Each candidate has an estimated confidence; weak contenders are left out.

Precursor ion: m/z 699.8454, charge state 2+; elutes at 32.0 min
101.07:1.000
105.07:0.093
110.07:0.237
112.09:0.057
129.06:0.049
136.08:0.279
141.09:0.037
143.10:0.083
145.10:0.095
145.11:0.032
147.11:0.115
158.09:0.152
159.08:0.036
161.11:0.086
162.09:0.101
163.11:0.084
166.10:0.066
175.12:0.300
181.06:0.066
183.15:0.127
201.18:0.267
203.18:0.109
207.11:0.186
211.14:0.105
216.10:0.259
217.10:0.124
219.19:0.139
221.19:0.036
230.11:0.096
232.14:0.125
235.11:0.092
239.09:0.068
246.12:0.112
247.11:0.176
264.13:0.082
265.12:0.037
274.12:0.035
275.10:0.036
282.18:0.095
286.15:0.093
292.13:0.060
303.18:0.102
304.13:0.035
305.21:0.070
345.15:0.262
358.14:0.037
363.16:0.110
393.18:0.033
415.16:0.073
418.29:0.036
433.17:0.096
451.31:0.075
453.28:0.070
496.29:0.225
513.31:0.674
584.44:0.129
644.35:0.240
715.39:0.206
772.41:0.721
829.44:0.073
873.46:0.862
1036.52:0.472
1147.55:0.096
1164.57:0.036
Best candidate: FSQYTGAMPLAGR
Chance of being right: 99%
Chemical formula: C62H95N17O18S | Theoretical neutral mass: 1397.6762 Da | Error: +0.1 ppm | Matched intensity: 74% | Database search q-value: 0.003
Peak assignments: Q immonium = 101.07, R-NH3 immonium = 112.09, int. GA = 129.06, Y immonium = 136.08, y1-NH3 = 158.09, int. TG = 159.08, y1 = 175.12, int. PL-CO = 183.15, a2 = 207.11, int. PL = 211.14, int. SQ = 216.10, b2-H2O = 217.10, int. TGA = 230.11, y2 = 232.14, b2 = 235.11, int. YT-H2O = 247.11, int. QY-CO = 264.13, int. YT = 265.12, int. PLA = 282.18, y3-NH3 = 286.15, int. QY = 292.13, y3 = 303.18, b3-H2O = 345.15, b3 = 363.16, int. QYT = 393.18, y5-NH3 = 496.29, y5 = 513.31, y6 = 644.35, y7 = 715.39, y8 = 772.41, y9 = 873.46, y10 = 1036.52, y11-NH3 = 1147.55, y11 = 1164.57

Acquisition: The analysed material came from Prorocentrum donghaiense. The study asks how temperature changes the proteome of the marine dinoflagellate Prorocentrum donghaiense. Cultures were acclimated semi-continuously at 19, 22, 25 and 28 °C, and two biological replicates per temperature were combined in one iTRAQ 8-plex set that was fractionated before LC-MS/MS. Sample conditions: material: cells; medium: K medium in filtered seawater (30 psu); itraq mix: 19, 22, 25 and 28 °C, two biological replicates each. The digesting enzyme was trypsin. Tandem mass spectra were obtained on Q Exactive by means of HCD fragmentation.